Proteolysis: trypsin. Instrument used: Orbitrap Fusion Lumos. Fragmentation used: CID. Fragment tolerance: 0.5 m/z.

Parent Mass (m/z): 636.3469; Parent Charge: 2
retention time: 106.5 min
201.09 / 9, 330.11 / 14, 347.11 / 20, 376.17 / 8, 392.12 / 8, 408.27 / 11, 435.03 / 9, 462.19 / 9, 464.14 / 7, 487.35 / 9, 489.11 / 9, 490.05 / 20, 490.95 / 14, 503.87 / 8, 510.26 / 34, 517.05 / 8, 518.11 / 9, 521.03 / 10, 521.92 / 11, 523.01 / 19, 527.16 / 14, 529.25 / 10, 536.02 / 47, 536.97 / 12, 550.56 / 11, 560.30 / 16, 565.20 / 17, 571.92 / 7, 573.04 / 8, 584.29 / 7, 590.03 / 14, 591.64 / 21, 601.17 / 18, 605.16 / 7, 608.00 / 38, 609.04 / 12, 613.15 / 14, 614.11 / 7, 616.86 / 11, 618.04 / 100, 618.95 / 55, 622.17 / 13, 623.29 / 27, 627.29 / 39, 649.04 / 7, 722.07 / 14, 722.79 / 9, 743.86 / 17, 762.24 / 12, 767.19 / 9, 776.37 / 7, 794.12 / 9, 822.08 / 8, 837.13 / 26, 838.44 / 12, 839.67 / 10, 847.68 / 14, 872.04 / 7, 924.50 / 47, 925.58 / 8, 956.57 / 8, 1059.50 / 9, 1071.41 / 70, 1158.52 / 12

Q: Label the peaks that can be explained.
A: y3+ at 347.11, y4+ at 510.26, y5+ at 623.29, y7+ at 837.13, y8+ at 924.50, y9+ at 1071.41, y9++ at 536.02, y10+ at 1158.52, b2+ at 201.09, b4+ at 435.03, b6+ at 649.04, b7+ at 762.24, y5-H2O+ at 605.16, b3-H2O+ or y3-NH3+ at 330.11, precursor-H2O++ at 627.29, y8+ isotope at 925.58

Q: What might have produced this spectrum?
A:
  LSFSDVIYSLK	99%

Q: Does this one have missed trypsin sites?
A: No, none.

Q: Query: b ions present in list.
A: b2, b4, b6 and b7.